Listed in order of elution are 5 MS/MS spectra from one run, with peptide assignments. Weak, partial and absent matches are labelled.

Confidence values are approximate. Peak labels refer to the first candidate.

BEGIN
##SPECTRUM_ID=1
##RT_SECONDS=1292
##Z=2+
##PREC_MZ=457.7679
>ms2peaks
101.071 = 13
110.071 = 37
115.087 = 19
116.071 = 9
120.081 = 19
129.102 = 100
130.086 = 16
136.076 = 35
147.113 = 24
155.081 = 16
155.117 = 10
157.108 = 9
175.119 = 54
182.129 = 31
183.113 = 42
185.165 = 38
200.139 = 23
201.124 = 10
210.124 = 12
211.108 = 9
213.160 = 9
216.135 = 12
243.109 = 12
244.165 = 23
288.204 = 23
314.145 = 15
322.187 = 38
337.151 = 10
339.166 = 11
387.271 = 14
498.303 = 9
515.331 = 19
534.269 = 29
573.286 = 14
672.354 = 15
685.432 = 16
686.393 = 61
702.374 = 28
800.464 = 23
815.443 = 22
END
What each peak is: -
Best candidate: none found

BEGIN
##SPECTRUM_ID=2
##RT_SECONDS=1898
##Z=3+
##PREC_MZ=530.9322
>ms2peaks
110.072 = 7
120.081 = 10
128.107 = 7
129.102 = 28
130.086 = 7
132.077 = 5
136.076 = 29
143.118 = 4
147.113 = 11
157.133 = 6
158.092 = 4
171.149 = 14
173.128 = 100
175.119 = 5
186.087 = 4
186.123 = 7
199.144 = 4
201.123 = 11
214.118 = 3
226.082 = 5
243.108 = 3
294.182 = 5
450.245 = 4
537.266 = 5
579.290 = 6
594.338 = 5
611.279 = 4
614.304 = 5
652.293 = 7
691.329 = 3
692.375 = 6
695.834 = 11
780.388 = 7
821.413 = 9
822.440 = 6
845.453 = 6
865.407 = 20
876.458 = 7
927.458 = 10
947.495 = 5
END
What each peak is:
120.081,immonium F
129.102,y1-H2O
130.086,y1-NH3
136.076,immonium Y
147.113,y1
173.128,a2
201.123,b2
294.182,y2
537.266,y4
614.304,y10++
652.293,y5
695.834,y11++
780.388,y6
927.458,y7
Best candidate: SIYGDKFKDENFK [almost certain]
Calculated mass: 1589.7726 Da; Order not fixed by the main ion series: S1-I2, G4-K6, E10-N11

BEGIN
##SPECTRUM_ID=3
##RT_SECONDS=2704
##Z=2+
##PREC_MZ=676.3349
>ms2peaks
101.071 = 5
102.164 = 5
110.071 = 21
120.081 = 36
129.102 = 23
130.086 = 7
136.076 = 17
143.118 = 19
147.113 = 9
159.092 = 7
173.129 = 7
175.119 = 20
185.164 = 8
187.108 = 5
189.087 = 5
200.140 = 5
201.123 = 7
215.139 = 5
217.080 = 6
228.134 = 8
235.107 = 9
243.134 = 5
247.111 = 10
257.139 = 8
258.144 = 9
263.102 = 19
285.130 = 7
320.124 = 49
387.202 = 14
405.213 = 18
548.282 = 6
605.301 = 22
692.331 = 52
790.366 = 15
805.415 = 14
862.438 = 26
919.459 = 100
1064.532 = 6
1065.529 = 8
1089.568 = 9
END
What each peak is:
120.081,immonium F
173.129,int IS-CO
175.119,y1
189.087,int TS
201.123,int IS
228.134,int GIG
235.107,a2
258.144,int GIS
263.102,b2
320.124,b3
548.282,y6
605.301,y7
692.331,y8
805.415,y9
862.438,y10
919.459,y11
1089.568,y13
Best candidate: FDGIGGISGGGATSR [about even] / FDGIGGLSGGGATSR [about even]

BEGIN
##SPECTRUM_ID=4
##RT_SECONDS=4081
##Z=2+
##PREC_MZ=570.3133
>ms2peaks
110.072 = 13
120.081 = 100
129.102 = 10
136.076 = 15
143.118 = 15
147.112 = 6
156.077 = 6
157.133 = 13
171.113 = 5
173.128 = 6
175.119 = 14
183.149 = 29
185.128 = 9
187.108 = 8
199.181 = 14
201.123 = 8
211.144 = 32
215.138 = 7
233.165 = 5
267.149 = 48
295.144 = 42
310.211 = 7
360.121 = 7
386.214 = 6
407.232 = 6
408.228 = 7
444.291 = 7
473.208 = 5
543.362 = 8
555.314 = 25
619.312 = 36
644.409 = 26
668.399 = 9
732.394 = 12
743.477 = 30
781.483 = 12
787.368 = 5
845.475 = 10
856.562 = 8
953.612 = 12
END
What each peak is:
120.081,immonium F
129.102,y1-H2O
147.112,y1
183.149,int LP-CO
211.144,int LP
267.149,a2
295.144,b2
360.121,int PDM(+15.99)
407.232,y3
408.228,b3
473.208,int LPDM(+15.99)
555.314,y5-CH4SO
619.312,y5
668.399,y6-CH4SO
732.394,y6
781.483,y7-CH4SO
845.475,y7
Best candidate: FFILPDM(+15.99)LK [almost certain]
Calculated mass: 1138.6097 Da; Order not fixed by the main ion series: P5-D6, M7-L8

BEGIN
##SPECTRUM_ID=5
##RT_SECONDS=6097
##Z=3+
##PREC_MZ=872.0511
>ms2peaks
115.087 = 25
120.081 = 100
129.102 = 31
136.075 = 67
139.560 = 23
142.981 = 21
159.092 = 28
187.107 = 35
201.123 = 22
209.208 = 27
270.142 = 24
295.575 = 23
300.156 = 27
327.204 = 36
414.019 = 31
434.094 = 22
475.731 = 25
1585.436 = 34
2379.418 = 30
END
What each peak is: -
Best candidate: no reliable match

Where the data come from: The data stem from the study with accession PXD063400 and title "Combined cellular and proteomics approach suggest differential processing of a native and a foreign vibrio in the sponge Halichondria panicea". Sample conditions: organism: Halichondria panicea; material: dissociated sponge cells. Peptides were generated by digestion with trypsin. Mass spectrometer: Q Exactive Plus. Fragmentation method: HCD.